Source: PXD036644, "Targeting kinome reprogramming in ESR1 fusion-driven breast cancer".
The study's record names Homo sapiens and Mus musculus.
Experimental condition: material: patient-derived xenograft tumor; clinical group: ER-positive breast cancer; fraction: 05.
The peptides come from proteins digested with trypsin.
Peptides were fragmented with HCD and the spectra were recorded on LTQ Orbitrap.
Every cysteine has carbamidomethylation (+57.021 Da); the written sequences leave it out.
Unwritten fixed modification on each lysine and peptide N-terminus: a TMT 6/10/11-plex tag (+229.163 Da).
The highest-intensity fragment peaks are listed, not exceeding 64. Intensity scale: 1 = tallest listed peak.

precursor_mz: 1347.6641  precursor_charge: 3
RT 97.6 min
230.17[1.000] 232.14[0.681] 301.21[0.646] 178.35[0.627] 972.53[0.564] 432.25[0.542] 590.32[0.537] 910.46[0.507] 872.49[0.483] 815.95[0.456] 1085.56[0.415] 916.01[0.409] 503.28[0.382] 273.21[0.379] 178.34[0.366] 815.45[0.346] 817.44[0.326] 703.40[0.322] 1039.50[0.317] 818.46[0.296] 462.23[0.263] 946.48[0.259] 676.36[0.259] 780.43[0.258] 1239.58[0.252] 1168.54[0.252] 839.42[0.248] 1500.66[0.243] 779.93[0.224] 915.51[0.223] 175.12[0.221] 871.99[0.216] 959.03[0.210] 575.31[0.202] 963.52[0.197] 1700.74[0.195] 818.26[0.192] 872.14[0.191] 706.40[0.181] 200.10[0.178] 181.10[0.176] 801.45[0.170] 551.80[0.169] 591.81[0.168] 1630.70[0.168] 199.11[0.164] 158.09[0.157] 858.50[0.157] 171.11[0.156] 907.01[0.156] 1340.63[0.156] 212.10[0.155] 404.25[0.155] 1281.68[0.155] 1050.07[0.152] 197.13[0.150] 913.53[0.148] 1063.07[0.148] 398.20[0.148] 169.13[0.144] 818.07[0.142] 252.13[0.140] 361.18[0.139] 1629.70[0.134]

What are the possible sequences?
{"AMASINERPVIFALSNPTAQAECTAEEAYTLTEGR": 0.99}

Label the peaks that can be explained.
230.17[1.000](intact tag) 232.14[0.681](y(2)) 301.21[0.646](b(1)) 178.35[0.627](unassigned) 972.53[0.564](b(16)²⁺) 432.25[0.542](b(2)) 590.32[0.537](b(4)) 910.46[0.507](y(8)) 872.49[0.483](unassigned) 815.95[0.456](b(13)²⁺ isotope) 1085.56[0.415](b(8)-NH3) 916.01[0.409](b(15)²⁺ isotope) 503.28[0.382](b(3)) 273.21[0.379](a(1)) 178.34[0.366](unassigned) 815.45[0.346](b(13)²⁺) 817.44[0.326](b(6)) 703.40[0.322](b(5)) 1039.50[0.317](y(9)) 818.46[0.296](unassigned) 462.23[0.263](y(4)) 946.48[0.259](b(7)) 676.36[0.259](y(6)) 780.43[0.258](b(12)²⁺ isotope) 1239.58[0.252](y(11)) 1168.54[0.252](y(10)) 839.42[0.248](y(7)) 1500.66[0.243](y(13)) 779.93[0.224](b(12)²⁺) 915.51[0.223](b(15)²⁺) 175.12[0.221](y(1)) 871.99[0.216](b(14)²⁺) 959.03[0.210](unassigned) 575.31[0.202](y(5)) 963.52[0.197](b(16)-H2O²⁺) 1700.74[0.195](y(15)) 818.26[0.192](unassigned) 872.14[0.191](unassigned) 706.40[0.181](b(11)²⁺) 200.10[0.178](internal-AQ) 181.10[0.176](y(3)²⁺) 801.45[0.170](unassigned) 551.80[0.169](b(8)²⁺) 591.81[0.168](b(9)-NH3²⁺) 1630.70[0.168](y(14) isotope) 199.11[0.164](internal-PT) 158.09[0.157](y(1)-NH3) 858.50[0.157](unassigned) 171.11[0.156](internal-PT-CO) 907.01[0.156](unassigned) 1340.63[0.156](y(12)) 212.10[0.155](internal-NP) 404.25[0.155](a(2)) 1281.68[0.155](b(10)-NH3) 1050.07[0.152](unassigned) 197.13[0.150](internal-PV) 913.53[0.148](unassigned) 1063.07[0.148](b(18)-NH3²⁺) 398.20[0.148](internal-PTAQ) 169.13[0.144](internal-PV-CO) 818.07[0.142](unassigned) 252.13[0.140](unassigned) 361.18[0.139](y(3)) 1629.70[0.134](y(14))

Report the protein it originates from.
NAD-dependent malic enzyme, mitochondrial (ME2, P23368, Homo sapiens), residues 406 to 440.

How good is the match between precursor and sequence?
Compared with the calculated m/z (1347.6680), the error amounts to -2.9 ppm.

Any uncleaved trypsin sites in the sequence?
Zero.

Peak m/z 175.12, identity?
Assignment for m/z 175.12: y(1), i.e. the last residue (R), charge 1+.